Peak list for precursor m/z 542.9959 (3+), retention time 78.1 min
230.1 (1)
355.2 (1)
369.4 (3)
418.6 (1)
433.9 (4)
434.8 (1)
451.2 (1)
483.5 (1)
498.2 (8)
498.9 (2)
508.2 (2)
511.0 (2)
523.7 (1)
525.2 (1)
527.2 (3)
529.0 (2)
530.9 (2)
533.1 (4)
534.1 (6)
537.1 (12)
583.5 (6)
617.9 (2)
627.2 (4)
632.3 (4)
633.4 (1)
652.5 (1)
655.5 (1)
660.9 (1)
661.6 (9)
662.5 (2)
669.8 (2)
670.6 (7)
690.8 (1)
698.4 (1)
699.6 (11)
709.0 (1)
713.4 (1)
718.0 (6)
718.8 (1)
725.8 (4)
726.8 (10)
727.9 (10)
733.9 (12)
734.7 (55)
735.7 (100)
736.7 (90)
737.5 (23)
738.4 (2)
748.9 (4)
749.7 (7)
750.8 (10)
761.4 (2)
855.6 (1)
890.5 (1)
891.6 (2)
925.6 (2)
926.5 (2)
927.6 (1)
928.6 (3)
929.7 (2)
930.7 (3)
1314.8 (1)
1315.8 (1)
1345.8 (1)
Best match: [+304.2071]-K[+304.2071]EEAVSSLR (secure)
Elemental formula: C58[13C]14H125N15[15N]4O22 | Calculated mass: 1625.9598 Da | Precursor mass error: +3.7 ppm | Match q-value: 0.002 | Protein's organism: Homo sapiens | Residues the ladder does not order: none
Peak identities:
230.1 (1) (?)
355.2 (1) (?)
369.4 (3) (b1(2+))
418.6 (1) (?)
433.9 (4) (b2(2+))
434.8 (1) (?)
451.2 (1) (?)
483.5 (1) (?)
498.2 (8) (b3(2+))
498.9 (2) (?)
508.2 (2) (?)
511.0 (2) (?)
523.7 (1) (?)
525.2 (1) (?)
527.2 (3) (?)
529.0 (2) (?)
530.9 (2) (?)
533.1 (4) (?)
534.1 (6) (b4(2+))
537.1 (12) (p-H2O(3+))
583.5 (6) (b5(2+))
617.9 (2) (b6-H2O(2+))
627.2 (4) (b6(2+))
632.3 (4) (y6)
633.4 (1) (y6 iso1)
652.5 (1) (?)
655.5 (1) (?)
660.9 (1) (?)
661.6 (9) (b7-H2O(2+))
662.5 (2) (?)
669.8 (2) (?)
670.6 (7) (b7(2+))
690.8 (1) (?)
698.4 (1) (?)
699.6 (11) (?)
709.0 (1) (?)
713.4 (1) (?)
718.0 (6) (b8-H2O(2+))
718.8 (1) (?)
725.8 (4) (?)
726.8 (10) (b8(2+))
727.9 (10) (?)
733.9 (12) (?)
734.7 (55) (?)
735.7 (100) (?)
736.7 (90) (?)
737.5 (23) (?)
738.4 (2) (?)
748.9 (4) (?)
749.7 (7) (?)
750.8 (10) (?)
761.4 (2) (?)
855.6 (1) (?)
890.5 (1) (?)
891.6 (2) (?)
925.6 (2) (?)
926.5 (2) (?)
927.6 (1) (?)
928.6 (3) (?)
929.7 (2) (?)
930.7 (3) (?)
1314.8 (1) (?)
1315.8 (1) (?)
1345.8 (1) (?)

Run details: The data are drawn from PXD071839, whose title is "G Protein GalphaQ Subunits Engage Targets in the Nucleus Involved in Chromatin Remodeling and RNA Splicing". The sample comes from Homo sapiens. Proximity labeling screen to identify signaling partners of the G protein alpha subunit Galphaq in HEK293A cells using TurboID fused to wild-type or constitutively active (Q209L) Galphaq, with a plasma membrane-targeted TurboID-CaaX as a non-specific control, each in triplicate. Biotinylated proteins were captured by streptavidin and quantified by TMT10plex multiplexed LC-MS/MS. Biotin labeling (500 µM, 1 h), streptavidin pulldown, on-bead trypsin digestion, TMT10plex labeling, high-pH reversed-phase fractionation into 8 fractions; nano-LC C18 on Orbitrap Fusion with multinotch SPS-MS3; Proteome Discoverer 2.4. The sample: strain: HEK293A; material: cells; extract: streptavidin pulldown of biotinylated proteins; multiplexed conditions: Galphaq(Q209L)-TurboID, Galphaq(wild type)-TurboID, TurboID-CaaX control. Proteolysis was carried out with trypsin. Fragmentation by CID; spectra measured on Orbitrap Fusion. MS2 resolution: low (0.5 m/z tolerance).